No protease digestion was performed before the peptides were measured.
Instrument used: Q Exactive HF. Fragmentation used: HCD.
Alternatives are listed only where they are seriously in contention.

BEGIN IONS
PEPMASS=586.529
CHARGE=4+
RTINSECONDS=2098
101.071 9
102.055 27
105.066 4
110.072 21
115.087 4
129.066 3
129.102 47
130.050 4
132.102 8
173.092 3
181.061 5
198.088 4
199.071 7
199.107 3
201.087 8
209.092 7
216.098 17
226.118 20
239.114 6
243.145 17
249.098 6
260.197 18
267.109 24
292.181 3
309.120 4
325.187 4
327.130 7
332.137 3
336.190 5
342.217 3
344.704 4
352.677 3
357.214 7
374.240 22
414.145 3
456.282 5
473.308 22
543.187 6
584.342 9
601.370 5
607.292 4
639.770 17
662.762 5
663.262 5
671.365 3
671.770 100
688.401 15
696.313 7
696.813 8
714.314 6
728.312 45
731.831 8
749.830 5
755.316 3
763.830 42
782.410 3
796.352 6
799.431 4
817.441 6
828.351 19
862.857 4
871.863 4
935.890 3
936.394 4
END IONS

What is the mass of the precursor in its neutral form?
The neutral mass is 2342.087 Da, from (m/z − 1.00728) × 4.

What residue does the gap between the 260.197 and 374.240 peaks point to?
Here the gap is 114.043, a match for asparagine (N) with its residue mass of 114.043.

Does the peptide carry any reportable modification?
Yes, specifically oxidation on M3.

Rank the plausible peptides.
HEM[+15.9949]EEAQERADIAESQVNKL, 99%

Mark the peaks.
- 132.102: y1
- 260.197: y2
- 374.240: y3
- 473.308: y4
- 601.370: y5
- 688.401: y6
- 344.704: y6^2
- 817.441: y7
- 267.109: b2
- 414.145: b3
- 543.187: b4
- 671.770: b11^2
- 728.312: b12^2
- 763.830: b13^2
- 828.351: b14^2
- 871.863: b15^2
- 935.890: b16^2
- 357.214: y3-NH3
- 456.282: y4-NH3
- 584.342: y5-NH3
- 671.365: y6-NH3
- 336.190: y6-NH3^2
- 799.431: y7-H2O
- 249.098: b2-H2O
- 662.762: b11-H2O^2
- 663.262: b11-NH3^2
- 755.316: b13-NH3^2
- 862.857: b15-H2O^2
- 239.114: a2
- 173.092: internal EA-CO
- 198.088: internal SQ-H2O
- 201.087: internal EA
- 216.098: internal SQ
- 243.145: internal NK
- 101.071: Q immonium
- 102.055: E immonium
- 110.072: H immonium
- 936.394: b16^2 iso1

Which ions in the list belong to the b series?
b2, b3, b4, b11, b12, b13, b14, b15 and b16.

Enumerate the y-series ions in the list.
y1, y2, y3, y4, y5, y6 and y7.

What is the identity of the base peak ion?
Assignment for m/z 671.770: b11^2, i.e. the first 11 residues (HEMEEAQERAD), charge 2+.